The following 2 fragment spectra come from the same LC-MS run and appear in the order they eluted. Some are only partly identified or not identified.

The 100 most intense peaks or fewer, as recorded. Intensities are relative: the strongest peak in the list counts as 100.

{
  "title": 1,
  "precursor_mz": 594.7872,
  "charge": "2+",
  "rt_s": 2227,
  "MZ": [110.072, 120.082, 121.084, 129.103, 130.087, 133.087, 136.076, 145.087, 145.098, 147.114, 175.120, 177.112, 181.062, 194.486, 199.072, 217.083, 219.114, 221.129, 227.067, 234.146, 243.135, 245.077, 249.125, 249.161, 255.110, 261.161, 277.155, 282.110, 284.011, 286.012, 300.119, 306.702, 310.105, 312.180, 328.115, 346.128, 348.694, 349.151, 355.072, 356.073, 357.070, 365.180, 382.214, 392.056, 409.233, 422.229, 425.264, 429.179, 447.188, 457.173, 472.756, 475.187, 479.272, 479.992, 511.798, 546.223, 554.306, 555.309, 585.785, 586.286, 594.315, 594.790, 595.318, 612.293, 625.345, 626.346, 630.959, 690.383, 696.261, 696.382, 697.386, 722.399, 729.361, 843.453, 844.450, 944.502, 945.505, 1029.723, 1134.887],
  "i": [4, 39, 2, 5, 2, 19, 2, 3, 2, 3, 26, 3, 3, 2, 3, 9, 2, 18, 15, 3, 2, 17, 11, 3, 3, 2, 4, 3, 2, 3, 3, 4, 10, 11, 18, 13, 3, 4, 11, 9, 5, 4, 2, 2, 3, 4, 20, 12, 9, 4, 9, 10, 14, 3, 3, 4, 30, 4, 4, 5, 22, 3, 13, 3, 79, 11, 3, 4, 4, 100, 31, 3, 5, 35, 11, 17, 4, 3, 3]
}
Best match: EDTFAAELHR 99%
Modified residues: none; Formula: C51H77N15O18; Theoretical neutral mass: 1187.5571 Da; Bonds covered: 8 of 9
Ions assigned:
- H immonium, 110.07
- F immonium, 120.08
- F immonium iso1, 121.08
- y(1), 175.12
- a(2), 217.08
- internal FA, 219.11
- internal TF-CO, 221.13
- b(2)-H2O, 227.07
- internal EL, 243.14
- b(2), 245.08
- internal TF, 249.13
- y(2), 312.18
- b(3)-H2O, 328.12
- b(3), 346.13
- y(6)++, 348.69
- y(7)++, 422.23
- y(3), 425.26
- y(8)++, 472.76
- b(4)-H2O, 475.19
- b(5)-H2O, 546.22
- y(4), 554.31
- y(4) iso1, 555.31
- prec-H2O++, 585.79
- prec-H2O++ iso1, 586.29
- prec++, 594.79
- y(5), 625.35
- y(5) iso1, 626.35
- y(6), 696.38
- y(6) iso1, 697.39
- y(7), 843.45
- y(7) iso1, 844.45
- y(8), 944.50
- y(8) iso1, 945.51

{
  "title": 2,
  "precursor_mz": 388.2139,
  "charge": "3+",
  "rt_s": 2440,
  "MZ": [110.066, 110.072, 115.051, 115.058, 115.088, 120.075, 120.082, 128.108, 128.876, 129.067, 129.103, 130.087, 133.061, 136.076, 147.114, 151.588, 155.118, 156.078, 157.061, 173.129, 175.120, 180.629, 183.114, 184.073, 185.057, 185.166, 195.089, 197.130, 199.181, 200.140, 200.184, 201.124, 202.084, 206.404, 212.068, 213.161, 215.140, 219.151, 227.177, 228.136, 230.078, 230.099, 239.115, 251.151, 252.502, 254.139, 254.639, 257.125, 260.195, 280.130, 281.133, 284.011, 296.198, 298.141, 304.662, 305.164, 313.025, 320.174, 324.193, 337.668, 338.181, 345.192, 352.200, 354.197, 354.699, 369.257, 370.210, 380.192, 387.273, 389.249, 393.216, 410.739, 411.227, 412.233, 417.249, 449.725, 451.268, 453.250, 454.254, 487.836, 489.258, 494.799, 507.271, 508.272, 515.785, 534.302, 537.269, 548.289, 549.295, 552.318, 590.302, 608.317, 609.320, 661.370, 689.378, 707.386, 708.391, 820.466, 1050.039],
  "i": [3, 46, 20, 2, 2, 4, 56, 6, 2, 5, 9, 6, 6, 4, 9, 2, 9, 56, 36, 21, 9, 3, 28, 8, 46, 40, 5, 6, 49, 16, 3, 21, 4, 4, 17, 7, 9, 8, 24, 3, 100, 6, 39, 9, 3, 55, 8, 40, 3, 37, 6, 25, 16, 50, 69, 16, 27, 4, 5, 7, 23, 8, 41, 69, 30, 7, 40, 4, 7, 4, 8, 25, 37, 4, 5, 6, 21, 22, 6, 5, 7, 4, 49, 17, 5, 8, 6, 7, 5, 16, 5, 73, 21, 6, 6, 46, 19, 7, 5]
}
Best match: NN(deam)IIVTHLTH 55%; alternatively N(deam)NIIVTHLTH 40%
The fragments leave the site open.
Ions assigned, taking the likeliest candidate:
- H immonium, 110.07
- y(2)++, 129.07
- y(1), 156.08
- internal VT-CO, 173.13
- internal VT-H2O, 183.11
- internal IV-CO, 185.17
- internal LT-H2O, 197.13
- internal II-CO, 199.18
- internal II-CO iso1, 200.18
- internal VT, 201.12
- a(2), 202.08
- b(2)-H2O, 212.07
- internal IV, 213.16
- internal LT, 215.14
- internal II, 227.18
- b(2), 230.08
- y(2)-H2O, 239.12
- internal HL, 251.15
- y(4)++, 254.14
- y(4)++ iso1, 254.64
- y(2), 257.13
- y(5)++, 304.66
- y(5)++ iso1, 305.16
- internal VTH-H2O, 320.17
- internal VTH, 338.18
- y(6)-H2O++, 345.19
- y(3)-H2O, 352.20
- y(6)++, 354.20
- y(6)++ iso1, 354.70
- y(3), 370.21
- y(7)++, 410.74
- internal IVTH, 451.27
- internal THLT, 453.25
- internal THLT iso1, 454.25
- y(4)-H2O, 489.26
- y(4), 507.27
- y(4) iso1, 508.27
- y(9)-H2O++, 515.79
- y(5)-H2O, 590.30
- y(5), 608.32
- y(5) iso1, 609.32
- y(6)-H2O, 689.38
- y(6), 707.39
- y(6) iso1, 708.39
- y(7), 820.47

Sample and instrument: This one is from Homo sapiens. MS/MS fragmentation: HCD.